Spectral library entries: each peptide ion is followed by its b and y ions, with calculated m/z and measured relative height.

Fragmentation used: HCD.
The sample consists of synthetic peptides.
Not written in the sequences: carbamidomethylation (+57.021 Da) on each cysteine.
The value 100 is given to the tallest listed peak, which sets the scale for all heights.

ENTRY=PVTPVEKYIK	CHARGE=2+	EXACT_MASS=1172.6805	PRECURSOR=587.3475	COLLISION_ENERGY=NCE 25
Mass  rel_int (%)  assignment
147.113  9  y1
197.128  64  b2
260.197  4  y2
298.176  78  b3
423.260  3  y3
438.763  10  y7++
457.753  3  b8++
489.287  62  y8++
494.297  1  b5
514.295  4  b9++
538.821  7  y9++
551.355  6  y4
623.340  4  b6
680.398  3  y5
751.435  3  b7
779.466  3  y6
876.519  100  y7
914.498  4  b8
977.567  83  y8
1027.582  10  b9
1076.635  8  y9

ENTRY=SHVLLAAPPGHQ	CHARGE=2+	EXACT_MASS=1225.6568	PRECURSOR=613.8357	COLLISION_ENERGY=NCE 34
Mass  rel_int (%)  assignment
147.076  5  y1
225.098  82  b2
284.135  6  y2
324.167  62  b3
341.157  2  y3
437.251  22  b4
438.210  12  y4
535.262  100  y5
540.801  1  b11++
550.335  8  b5
606.299  10  y6
621.372  8  b6
677.337  5  y7
692.409  8  b7
790.421  5  y8
903.505  5  y9
1002.573  2  y10

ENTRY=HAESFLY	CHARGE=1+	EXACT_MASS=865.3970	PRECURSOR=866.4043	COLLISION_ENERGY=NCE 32
Mass  rel_int (%)  assignment
182.081  1  y1
209.103  100  b2
295.165  6  y2
338.146  35  b3
425.178  30  b4
572.246  37  b5
685.330  31  b6

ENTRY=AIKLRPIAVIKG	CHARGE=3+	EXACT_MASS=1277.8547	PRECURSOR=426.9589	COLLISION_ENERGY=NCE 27
Mass  rel_int (%)  assignment
185.128  11  b2
204.134  20  y2
291.708  3  b5++
317.218  4  y3
349.234  2  y7++
396.776  2  b7++
416.287  2  y4
426.307  1  b4
427.285  80  y8++
432.295  9  b8++
481.829  23  b9++
483.827  31  y9++
487.324  3  y5
538.371  8  b10++
547.874  100  y10++
582.409  2  b5
604.416  7  y11++
679.461  3  b6
697.461  3  y7
792.545  2  b7
962.651  22  b9

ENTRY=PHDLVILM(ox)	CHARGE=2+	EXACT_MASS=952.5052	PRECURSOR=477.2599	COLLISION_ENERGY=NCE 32
Mass  rel_int (%)  assignment
166.053  100  y1
235.119  7  b2
279.137  18  y2
350.146  13  b3
463.230  8  b4
562.298  34  b5
675.382  37  b6
788.466  7  b7

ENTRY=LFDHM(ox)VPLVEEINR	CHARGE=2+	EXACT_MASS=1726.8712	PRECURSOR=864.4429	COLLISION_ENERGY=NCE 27
Mass  rel_int (%)  assignment
175.119  10  y1
485.247  10  b8++
513.246  10  b4
660.281  20  b5
676.853  30  y11++
734.367  15  y12++
759.349  35  b6
807.901  10  y13++
969.536  100  y8
1068.605  30  y9
1215.640  15  y10

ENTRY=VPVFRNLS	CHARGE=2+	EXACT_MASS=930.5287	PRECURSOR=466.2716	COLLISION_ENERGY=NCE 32
Mass  rel_int (%)  assignment
106.050  4  y1
197.128  26  b2
416.737  54  y7++
489.278  7  y4
636.346  100  y5
713.409  1  b6
735.415  89  y6
832.468  59  y7

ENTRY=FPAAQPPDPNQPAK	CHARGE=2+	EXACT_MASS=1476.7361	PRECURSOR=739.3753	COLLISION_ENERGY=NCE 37
Mass  rel_int (%)  assignment
147.113  10  y1
218.150  7  y2
245.128  44  b2
315.203  43  y3
316.166  35  b3
387.203  27  b4
433.722  2  y8++
443.261  3  y4
482.248  12  y9++
515.261  21  b5
557.304  4  y5
612.314  1  b6
654.357  95  y6
769.384  7  y7
824.394  5  b8
866.437  18  y8
963.489  100  y9
1035.489  1  b10
1162.585  3  y11
1163.548  2  b11
1233.622  3  y12

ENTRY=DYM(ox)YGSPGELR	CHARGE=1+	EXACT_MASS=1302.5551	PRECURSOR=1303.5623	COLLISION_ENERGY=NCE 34
Mass  rel_int (%)  assignment
175.119  84  y1
279.098  3  b2
288.203  100  y2
417.246  5  y3
426.133  12  b3
571.320  78  y5
658.352  14  y6
715.373  19  y7
733.250  3  b6
878.437  24  y8
1188.535  24  y10